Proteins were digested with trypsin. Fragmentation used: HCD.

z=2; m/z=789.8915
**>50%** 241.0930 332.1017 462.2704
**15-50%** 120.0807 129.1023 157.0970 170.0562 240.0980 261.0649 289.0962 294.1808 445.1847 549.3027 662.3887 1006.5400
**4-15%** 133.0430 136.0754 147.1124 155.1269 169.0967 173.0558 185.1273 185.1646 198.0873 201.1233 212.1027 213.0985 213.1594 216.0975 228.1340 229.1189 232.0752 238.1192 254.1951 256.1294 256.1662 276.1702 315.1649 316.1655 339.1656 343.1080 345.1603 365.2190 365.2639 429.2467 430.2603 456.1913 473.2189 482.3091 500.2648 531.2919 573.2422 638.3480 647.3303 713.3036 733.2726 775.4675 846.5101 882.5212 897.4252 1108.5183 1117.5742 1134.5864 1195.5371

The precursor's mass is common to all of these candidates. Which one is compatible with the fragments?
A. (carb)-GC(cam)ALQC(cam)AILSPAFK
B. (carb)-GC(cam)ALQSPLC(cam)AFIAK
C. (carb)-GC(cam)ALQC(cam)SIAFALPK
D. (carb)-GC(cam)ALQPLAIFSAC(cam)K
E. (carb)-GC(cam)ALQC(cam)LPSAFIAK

Choose A, (carb)-GC(cam)ALQC(cam)AILSPAFK.

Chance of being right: 99%
Peaks accounted for: y1 (147.1124); y2 (294.1808); y3 (365.2190); y4 (462.2704); y5 (549.3027); y6 (662.3887); y7 (775.4675); y8 (846.5101); y9 (1006.5400); y10 (1134.5864); b2 (261.0649); b3 (332.1017); b4 (445.1847); b5 (573.2422); b6 (733.2726); y1-H2O (129.1023); y2-H2O (276.1702); y5-H2O (531.2919); y10-NH3 (1117.5742); internal PA (169.0967); internal AL (185.1273); internal LS (201.1233); internal C(cam)A (232.0752); internal SPA-H2O (238.1192); internal SPA (256.1294); internal QC(cam) (289.0962); internal PAF (316.1655); internal C(cam)AL (345.1603); internal C(cam)ALQ (473.2189); Imm-F (120.0807); Imm-C(cam) (133.0430)